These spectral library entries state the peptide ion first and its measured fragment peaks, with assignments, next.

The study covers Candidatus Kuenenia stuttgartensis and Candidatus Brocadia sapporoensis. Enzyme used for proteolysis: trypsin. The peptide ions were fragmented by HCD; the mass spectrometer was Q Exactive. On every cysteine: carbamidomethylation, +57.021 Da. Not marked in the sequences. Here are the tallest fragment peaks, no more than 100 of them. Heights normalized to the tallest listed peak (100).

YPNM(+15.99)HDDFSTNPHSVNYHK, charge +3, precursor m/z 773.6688
(166.062, 17%)
(171.113, 52%)
(171.126, 10%)
(173.092, 12%)
(173.129, 8%)
(175.120, 39%)
(187.144, 13%)
(199.181, 13%)
(201.125, 8%)
(207.125, 15%)
(212.104, 23%)
(215.139, 8%)
(233.129, 20%) [a2+]
(235.121, 39%)
(239.094, 9%)
(253.094, 12%)
(261.124, 24%) [b2+]
(265.057, 54%)
(266.162, 23%) [y2-H2O+]
(281.052, 17%)
(284.173, 36%) [y2+]
(285.655, 8%)
(312.179, 46%)
(327.143, 13%)
(328.200, 25%)
(334.184, 9%)
(336.159, 9%) [internal FST]
(342.698, 8%)
(350.720, 42%)
(357.156, 8%) [b3-H2O+]
(358.141, 10%) [b3-NH3+]
(359.140, 13%) [internal PNM(+15.99)]
(362.938, 9%)
(368.124, 11%) [internal HDD]
(372.882, 8%)
(375.172, 14%) [b3+]
(414.249, 22%)
(415.180, 9%)
(416.302, 15%)
(430.212, 8%) [y3-NH3+]
(433.723, 18%) [y7-H2O++]
(437.736, 13%)
(437.989, 20%)
(442.725, 22%) [y7++]
(445.253, 23%)
(447.240, 10%) [y3+]
(467.262, 9%)
(468.205, 11%)
(482.244, 15%) [y8-H2O++]
(483.792, 9%)
(484.231, 30%)
(486.246, 11%)
(489.260, 19%)
(491.251, 26%) [y8++]
(500.276, 69%)
(500.772, 100%)
(501.767, 13%)
(505.198, 9%)
(509.283, 67%)
(522.208, 11%) [b4+]
(530.334, 15%)
(535.264, 10%) [internal PHSVN]
(542.308, 8%)
(547.234, 8%)
(550.967, 15%)
(561.287, 19%) [y4+]
(570.299, 12%)
(571.306, 15%)
(573.285, 13%)
(587.351, 49%)
(594.334, 26%)
(601.273, 15%)
(614.367, 17%)
(621.301, 8%)
(621.944, 11%)
(630.394, 16%)
(654.423, 13%)
(655.303, 9%)
(659.275, 11%) [b5+]
(660.350, 10%) [y5+]
(670.310, 42%)
(672.315, 20%)
(680.346, 8%)
(683.389, 37%)
(685.379, 12%)
(698.323, 28%)
(729.366, 16%) [y6-H2O+]
(747.384, 50%) [y6+]
(764.308, 9%)
(784.379, 9%)
(796.464, 17%)
(884.438, 21%) [y7+]
(936.891, 8%) [b16++]
(968.454, 9%)
(981.491, 44%) [y8+]
(982.507, 18%)
(998.442, 9%)
(1256.500, 8%)
(1274.503, 15%)
(1338.521, 14%) [b11+]
P(correct): 0.99

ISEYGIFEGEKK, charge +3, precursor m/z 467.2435
(101.072, 9%)
(101.108, 3%) [imm(K)]
(102.056, 17%) [imm(E)]
(103.022, 4%)
(104.054, 12%)
(110.072, 35%)
(111.045, 5%)
(112.088, 4%)
(115.087, 5%)
(116.072, 6%)
(118.999, 4%)
(119.050, 5%)
(120.082, 80%) [imm(F)]
(126.056, 4%)
(127.087, 3%)
(129.067, 4%)
(129.103, 100%) [y1-H2O+]
(130.051, 3%)
(130.066, 4%)
(130.087, 19%) [y1-NH3+]
(134.994, 5%)
(136.076, 71%) [imm(Y)]
(141.066, 5%)
(141.103, 3%)
(143.118, 13%)
(146.061, 3%)
(147.113, 25%) [y1+]
(149.010, 3%)
(153.067, 4%)
(154.051, 4%)
(155.082, 3%)
(155.119, 3%)
(157.098, 6%)
(157.134, 3%)
(158.093, 3%)
(159.077, 3%)
(159.093, 4%)
(166.087, 3%)
(169.135, 3%)
(170.093, 7%)
(171.077, 8%)
(171.114, 5%)
(171.150, 7%)
(173.129, 29%) [a2+]
(174.150, 3%)
(175.088, 4%)
(175.120, 20%)
(183.114, 8%) [b2-H2O+]
(183.150, 3%)
(185.166, 3%)
(186.089, 3%)
(187.073, 3%)
(187.145, 4%)
(189.088, 19%)
(197.130, 4%)
(199.072, 3%)
(199.181, 5%)
(200.141, 4%)
(201.124, 21%) [b2+]
(215.139, 5%)
(217.083, 15%)
(221.094, 4%)
(226.120, 4%)
(228.135, 3%)
(229.120, 3%)
(233.167, 4%)
(235.122, 7%)
(240.136, 6%)
(244.167, 4%)
(246.093, 3%)
(247.109, 4%)
(249.124, 5%)
(257.198, 4%) [y2-H2O+]
(258.145, 5%)
(258.183, 4%) [y2-NH3+]
(265.120, 9%)
(275.103, 3%)
(275.209, 14%) [y2+]
(277.119, 6%)
(300.122, 3%)
(311.172, 3%)
(334.141, 3%) [internal FEG]
(345.190, 3%)
(407.195, 3%)
(414.247, 3%)
(419.158, 3%)
(435.201, 3%)
(437.169, 4%) [internal SEYG]
(461.275, 12%) [y4+]
(473.244, 5%)
(522.260, 3%)
(572.307, 4%) [y5-H2O+]
(590.319, 8%) [y5+]
(591.310, 4%)
(641.307, 8%)
(737.387, 22%) [y6+]
(850.460, 4%)
(866.495, 5%)
(907.493, 14%) [y8+]
(1070.551, 6%) [y9+]
P(correct): 0.99

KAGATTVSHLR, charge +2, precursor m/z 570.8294
(83.061, 3%)
(84.046, 2%)
(84.082, 100%) [imm(K-NH3)]
(85.011, 2%)
(86.097, 6%) [imm(L/I)]
(92.017, 13%)
(96.941, 3%)
(100.077, 8%)
(101.072, 7%)
(101.108, 14%) [a1+]
(102.056, 3%)
(110.072, 6%) [imm(H)]
(111.045, 4%)
(120.081, 3%)
(127.088, 5%)
(129.066, 3%)
(129.103, 81%)
(130.087, 5%)
(134.994, 2%)
(141.102, 3%)
(145.098, 15%)
(147.113, 9%)
(155.082, 5%)
(155.119, 11%)
(173.093, 15%)
(175.119, 12%) [y1+]
(182.130, 4%) [b2-H2O+]
(183.113, 3%) [b2-NH3+]
(185.130, 3%)
(200.140, 6%) [b2+]
(201.123, 2%)
(202.055, 3%)
(209.033, 4%)
(212.104, 3%) [internal GAT-H2O]
(214.747, 2%)
(228.878, 2%)
(230.115, 2%) [internal GAT]
(239.115, 6%)
(240.099, 3%)
(240.135, 8%) [b3-NH3+]
(250.123, 11%)
(267.005, 2%)
(269.130, 2%)
(271.174, 2%) [y2-NH3+]
(283.142, 2%)
(283.179, 2%)
(300.204, 3%) [a4+]
(308.578, 2%)
(328.197, 4%) [b4+]
(363.207, 3%)
(365.682, 3%)
(369.143, 2%)
(386.170, 3%)
(386.242, 3%)
(425.262, 5%) [y3+]
(449.729, 3%)
(471.264, 3%) [y9++]
(492.249, 4%)
(512.292, 10%) [y4+]
(545.303, 2%)
(561.821, 3%) [prec-H2O++]
(562.320, 5%) [prec-NH3++]
(603.286, 3%)
(604.282, 3%)
(611.364, 6%) [y5+]
(620.306, 5%)
(633.233, 2%)
(712.411, 11%) [y6+]
(713.403, 3%)
(715.308, 2%)
(731.334, 8%)
(748.360, 7%)
(813.459, 18%) [y7+]
(884.499, 5%) [y8+]
(924.476, 3%)
(941.520, 29%) [y9+]
(1012.555, 23%) [y10+]
P(correct): 0.99